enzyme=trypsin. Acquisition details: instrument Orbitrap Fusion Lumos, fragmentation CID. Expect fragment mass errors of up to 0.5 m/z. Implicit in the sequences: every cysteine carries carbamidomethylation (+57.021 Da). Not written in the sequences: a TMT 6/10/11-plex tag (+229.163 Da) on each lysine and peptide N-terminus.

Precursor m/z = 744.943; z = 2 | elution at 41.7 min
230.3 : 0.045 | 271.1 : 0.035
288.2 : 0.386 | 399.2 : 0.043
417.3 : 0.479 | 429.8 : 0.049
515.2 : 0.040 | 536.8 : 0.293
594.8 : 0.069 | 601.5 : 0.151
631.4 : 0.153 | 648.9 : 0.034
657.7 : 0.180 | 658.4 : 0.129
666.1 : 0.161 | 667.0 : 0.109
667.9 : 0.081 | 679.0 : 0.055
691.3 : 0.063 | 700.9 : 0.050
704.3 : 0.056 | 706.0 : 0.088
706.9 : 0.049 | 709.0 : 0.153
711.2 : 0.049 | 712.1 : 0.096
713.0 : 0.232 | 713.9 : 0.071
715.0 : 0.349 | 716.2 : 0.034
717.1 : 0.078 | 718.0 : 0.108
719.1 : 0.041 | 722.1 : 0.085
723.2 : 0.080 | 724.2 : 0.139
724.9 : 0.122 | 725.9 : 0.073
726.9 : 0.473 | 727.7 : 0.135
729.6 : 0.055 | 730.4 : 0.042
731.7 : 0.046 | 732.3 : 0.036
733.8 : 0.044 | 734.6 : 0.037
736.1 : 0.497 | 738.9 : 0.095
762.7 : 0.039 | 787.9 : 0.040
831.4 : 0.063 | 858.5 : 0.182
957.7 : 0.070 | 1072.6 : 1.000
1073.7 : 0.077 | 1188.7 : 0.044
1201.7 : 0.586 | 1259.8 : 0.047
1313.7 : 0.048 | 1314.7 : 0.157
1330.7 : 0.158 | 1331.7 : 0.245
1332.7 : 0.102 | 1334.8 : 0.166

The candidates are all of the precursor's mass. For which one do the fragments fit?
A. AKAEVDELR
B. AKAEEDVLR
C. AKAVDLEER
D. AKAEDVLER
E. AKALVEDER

The answer is AKAEVDELR, option A. Match counts for b and y ions: 17 for A, 13 for B, 7 for C, 13 for D and 7 for E.

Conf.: confident, 99%
Peak labels:
mz,ion
288.2,y2 +LR
417.3,y3 +E
631.4,y5 +VD
831.4,y7 +AE
1188.7,y8 +K
594.8,y8^2+
658.4,b2 +AK
729.6,b3 +A
858.5,b4 +E
429.8,b4^2+
957.7,b5 +V
1072.6,b6 +D
536.8,b6^2+
1201.7,b7 +E
601.5,b7^2+
1314.7,b8 +L
271.1,y2-17
399.2,y3-18
515.2,y4-17
736.1,prec-18^2+
1073.7,b6 13C